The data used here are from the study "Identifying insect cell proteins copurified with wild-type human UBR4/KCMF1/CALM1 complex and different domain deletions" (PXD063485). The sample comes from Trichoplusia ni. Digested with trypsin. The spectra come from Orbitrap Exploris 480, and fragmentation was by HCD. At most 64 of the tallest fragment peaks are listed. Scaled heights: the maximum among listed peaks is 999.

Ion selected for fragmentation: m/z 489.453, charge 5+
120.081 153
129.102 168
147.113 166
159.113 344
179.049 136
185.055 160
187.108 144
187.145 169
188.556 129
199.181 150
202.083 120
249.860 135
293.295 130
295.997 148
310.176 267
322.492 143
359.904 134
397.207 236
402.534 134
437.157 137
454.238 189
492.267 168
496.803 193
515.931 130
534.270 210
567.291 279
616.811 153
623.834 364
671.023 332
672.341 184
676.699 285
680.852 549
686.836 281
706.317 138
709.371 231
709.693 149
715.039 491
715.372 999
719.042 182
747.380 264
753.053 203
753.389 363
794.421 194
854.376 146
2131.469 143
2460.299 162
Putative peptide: VSNDGRINGGLNLSRAIGDHSYK, 0.99
Modified residues: none
Formula: C102H167N35O35
Theoretical neutral mass: 2442.2364 Da
Matched intensity: 57%
Bonds covered: 12 of 22
Protein match: protein-serine/threonine phosphatase (LOC113505975, A0A7E5WWV2)
Residues: 510-532
Protein's organism: Trichoplusia ni
Annotated peaks: 129.102 y1-H2O | 147.113 y1 | 159.113 a2 | 187.108 b2 | 202.083 int(SN) | 310.176 y2 | 397.207 y3 | 454.238 y12+++ | 534.270 y4 | 567.291 y10++ | 623.834 y11++ | 672.341 y12-NH3++ | 676.699 y19+++ | 680.852 y12++ | 706.317 y6 | 715.039 y20+++ | 715.372 y20+++ M+1 | 753.053 y21+++ | 753.389 y21+++ M+1 | 794.421 y15++